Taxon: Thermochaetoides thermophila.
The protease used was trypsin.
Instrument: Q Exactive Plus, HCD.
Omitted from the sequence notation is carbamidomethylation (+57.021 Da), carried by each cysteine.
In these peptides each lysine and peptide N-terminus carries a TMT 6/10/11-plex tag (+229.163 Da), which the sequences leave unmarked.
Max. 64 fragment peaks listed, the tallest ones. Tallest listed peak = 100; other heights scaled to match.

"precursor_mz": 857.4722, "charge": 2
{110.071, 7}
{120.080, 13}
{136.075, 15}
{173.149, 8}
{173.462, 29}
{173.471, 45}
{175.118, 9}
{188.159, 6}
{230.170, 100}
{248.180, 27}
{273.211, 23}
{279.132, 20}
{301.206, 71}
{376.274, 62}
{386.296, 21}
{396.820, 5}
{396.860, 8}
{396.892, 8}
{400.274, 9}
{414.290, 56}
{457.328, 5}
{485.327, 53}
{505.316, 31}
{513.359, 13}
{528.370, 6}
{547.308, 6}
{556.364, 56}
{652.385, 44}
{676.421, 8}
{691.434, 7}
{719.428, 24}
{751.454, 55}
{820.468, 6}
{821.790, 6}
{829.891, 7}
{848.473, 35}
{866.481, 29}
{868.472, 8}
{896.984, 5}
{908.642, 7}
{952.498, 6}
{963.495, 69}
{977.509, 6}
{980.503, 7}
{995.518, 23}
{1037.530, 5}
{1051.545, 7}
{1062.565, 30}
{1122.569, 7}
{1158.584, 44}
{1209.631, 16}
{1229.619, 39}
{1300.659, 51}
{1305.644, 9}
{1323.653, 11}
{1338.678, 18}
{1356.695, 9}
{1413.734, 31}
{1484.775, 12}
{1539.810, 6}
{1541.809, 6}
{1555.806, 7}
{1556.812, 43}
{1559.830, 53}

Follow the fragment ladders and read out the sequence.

Precursor neutral mass is 1712.930 Da (m/z 857.4722, charge state 2+).

y ladder, starting at 19.018 for water plus a proton, read from the C-terminus:
y1 376.274: +357.256 = K(+229.16)
y2 505.316: +129.042 = E
y3 652.385: +147.069 = F
y4 751.454: +99.069 = V
y5 866.481: +115.027 = D
y6 995.518: +129.037 = E
y7 1158.584: +163.066 = Y
y8 1229.619: +71.035 = A
y9 1300.659: +71.040 = A
y10 1413.734: +113.075 = L/I
How far from the last y ion to MH+? 300.20 = A with the terminal +229.16

b-ion ladder, read starting at the N-terminus, from a single proton (1.007):
b1 301.206: +300.199 = A with the terminal +229.16
b2 414.290: +113.084 = L/I
b3 485.327: +71.037 = A
b4 556.364: +71.037 = A
b5 719.428: +163.064 = Y
b6 848.473: +129.045 = E
b7 963.495: +115.022 = D
b8 1062.565: +99.070 = V
b9 1209.631: +147.066 = F
b10 1338.678: +129.047 = E
Last b -> MH+ - H2O (whole peptide): 357.25 = K(+229.16)

AIAAYEDVFEK, calculated mass 1712.939 Da, is the peptide that was matched. These steps cannot tell L from I.

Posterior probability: 0.99
Explained peaks:
120.080 → immonium F
136.075 → immonium Y
230.170 → intact tag
273.211 → a1
301.206 → b1
376.274 → y1
386.296 → a2
414.290 → b2
457.328 → a3
485.327 → b3
505.316 → y2
528.370 → a4
556.364 → b4
652.385 → y3
691.434 → a5
719.428 → b5
751.454 → y4
820.468 → a6
848.473 → b6
866.481 → y5
963.495 → b7
977.509 → y6-H2O
995.518 → y6
1062.565 → b8
1158.584 → y7
1209.631 → b9
1229.619 → y8
1300.659 → y9
1338.678 → b10
1413.734 → y10